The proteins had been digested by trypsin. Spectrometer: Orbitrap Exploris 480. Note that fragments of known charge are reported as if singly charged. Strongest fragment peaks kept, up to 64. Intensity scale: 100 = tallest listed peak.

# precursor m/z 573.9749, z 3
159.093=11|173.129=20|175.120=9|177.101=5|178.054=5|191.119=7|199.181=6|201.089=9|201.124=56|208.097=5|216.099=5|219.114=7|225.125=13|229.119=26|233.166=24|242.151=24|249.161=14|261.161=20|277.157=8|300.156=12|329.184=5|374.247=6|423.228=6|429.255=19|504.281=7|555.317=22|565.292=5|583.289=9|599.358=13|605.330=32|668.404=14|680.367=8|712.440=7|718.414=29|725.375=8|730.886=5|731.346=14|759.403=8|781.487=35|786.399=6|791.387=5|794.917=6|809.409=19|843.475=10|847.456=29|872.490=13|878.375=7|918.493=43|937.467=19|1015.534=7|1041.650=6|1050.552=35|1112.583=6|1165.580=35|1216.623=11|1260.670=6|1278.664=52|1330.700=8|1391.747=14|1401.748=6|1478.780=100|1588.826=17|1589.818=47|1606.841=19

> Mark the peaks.
423.228  y3
680.367  y5
809.409  y6
937.467  y7
1050.552  y8
1165.580  y9
583.289  y9++
1278.664  y10
1391.747  y11
1478.780  y12
1606.841  y13
242.151  b2
329.184  b3
730.886  y12-H2O++
1588.826  y13-H2O
1589.818  y13-NH3
794.917  y13-H2O++
225.125  b2-NH3
173.129  int(SL-CO)
201.124  int(SL)
216.099  int(QS)
229.119  int(LD)

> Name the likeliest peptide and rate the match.
  IQSLLDIQEKEFEK 99%

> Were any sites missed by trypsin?
1, after K10.

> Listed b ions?
b2 and b3.